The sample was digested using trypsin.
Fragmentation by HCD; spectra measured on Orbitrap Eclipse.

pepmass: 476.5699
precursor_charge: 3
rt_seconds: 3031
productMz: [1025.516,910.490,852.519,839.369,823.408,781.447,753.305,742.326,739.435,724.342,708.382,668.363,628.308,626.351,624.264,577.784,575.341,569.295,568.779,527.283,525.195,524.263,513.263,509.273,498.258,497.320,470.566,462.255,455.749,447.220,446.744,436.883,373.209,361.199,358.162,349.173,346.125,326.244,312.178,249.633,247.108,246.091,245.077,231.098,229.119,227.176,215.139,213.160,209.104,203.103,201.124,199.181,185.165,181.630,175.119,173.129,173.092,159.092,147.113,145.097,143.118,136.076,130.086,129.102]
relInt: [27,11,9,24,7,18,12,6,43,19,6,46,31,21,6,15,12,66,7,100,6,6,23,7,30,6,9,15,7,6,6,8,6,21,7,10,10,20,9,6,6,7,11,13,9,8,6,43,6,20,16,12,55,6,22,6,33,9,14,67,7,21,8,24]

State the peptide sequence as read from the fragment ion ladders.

A neutral mass of 1426.688 Da follows from the precursor at m/z 476.5699 with charge 3+.

Take water plus a proton (19.018) as the start and read the y series from the C-terminus:
y1 175.119: +156.101 = R
y2 361.199: +186.080 = W
y3 498.258: +137.059 = H
y4 569.295: +71.037 = A
y5 668.363: +99.068 = V
y6 781.447: +113.084 = L/I
y7 910.490: +129.043 = E
y8 1025.516: +115.026 = D
Beyond the last y ion, up to the whole peptide (MH+): 402.18 = a gap, left open

Putting the steps together: (402.18 Da)DELVAHWR. This is not a full sequence. L is written for L/I.

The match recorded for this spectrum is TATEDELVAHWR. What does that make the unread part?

Gap 402.18 -> TATE (402.175)
The peptide's calculated mass is 1426.684 Da.

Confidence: 0.99
Fragment annotation:
- 145.10: a_2
- 569.30: y_4
- 668.36: y_5
- 173.09: b_2
- 628.31: y_10^2
- 498.26: y_3
- 1025.52: y_8
- 513.26: y_8^2
- 175.12: y_1
- 361.20: y_2
- 203.10: int(TE-28)
- 781.45: y_6
- 577.78: y_9^2
- 231.10: int(TE)
- 910.49: y_7
- 245.08: int(ED)
- 346.13: int(TED)
- 159.09: Imm-W
- 470.57: prec-18^3
- 455.75: y_7^2
- 568.78: y_9-18^2
- 358.16: int(DEL)
- 446.74: y_7-18^2
- 209.10: int(AH)
- 742.33: b_7-18
- 249.63: y_3^2
Likely co-fragmented peptide: VLLVPGPEK (2+), giving y_1 147.11, b_2 213.16, b_3 326.24, y_3 373.21, y_5 527.28, y_6 626.35, y_7 739.44, y_8 852.52